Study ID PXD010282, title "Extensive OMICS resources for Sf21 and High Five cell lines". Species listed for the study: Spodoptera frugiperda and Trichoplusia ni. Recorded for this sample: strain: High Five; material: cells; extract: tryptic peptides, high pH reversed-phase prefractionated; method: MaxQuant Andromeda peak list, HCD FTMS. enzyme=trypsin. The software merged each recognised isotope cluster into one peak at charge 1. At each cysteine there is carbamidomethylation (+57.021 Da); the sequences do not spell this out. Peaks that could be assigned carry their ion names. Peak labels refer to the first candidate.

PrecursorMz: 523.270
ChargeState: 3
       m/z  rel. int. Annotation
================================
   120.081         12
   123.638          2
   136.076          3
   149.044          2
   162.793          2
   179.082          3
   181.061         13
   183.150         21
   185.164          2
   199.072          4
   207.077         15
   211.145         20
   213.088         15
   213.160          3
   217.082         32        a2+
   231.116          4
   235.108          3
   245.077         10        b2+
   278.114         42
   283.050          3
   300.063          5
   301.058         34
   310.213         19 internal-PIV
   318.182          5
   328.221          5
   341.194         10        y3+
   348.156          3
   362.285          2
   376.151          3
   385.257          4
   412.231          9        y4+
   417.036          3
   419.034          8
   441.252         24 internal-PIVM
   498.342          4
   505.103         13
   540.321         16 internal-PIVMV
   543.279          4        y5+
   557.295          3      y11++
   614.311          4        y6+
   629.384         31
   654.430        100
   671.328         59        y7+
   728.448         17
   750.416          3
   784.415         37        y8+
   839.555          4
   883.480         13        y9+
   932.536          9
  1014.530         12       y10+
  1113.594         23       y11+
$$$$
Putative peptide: DEPIVMVIGAMAHGK
Match probability: 99%
Modifications: none
Calculated mass: 1566.7898 Da
Explained intensity: 39%
Bond coverage: 10 of 14
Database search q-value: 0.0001
Residues the ladder does not order: D1-E2, P3-I4, H13-K15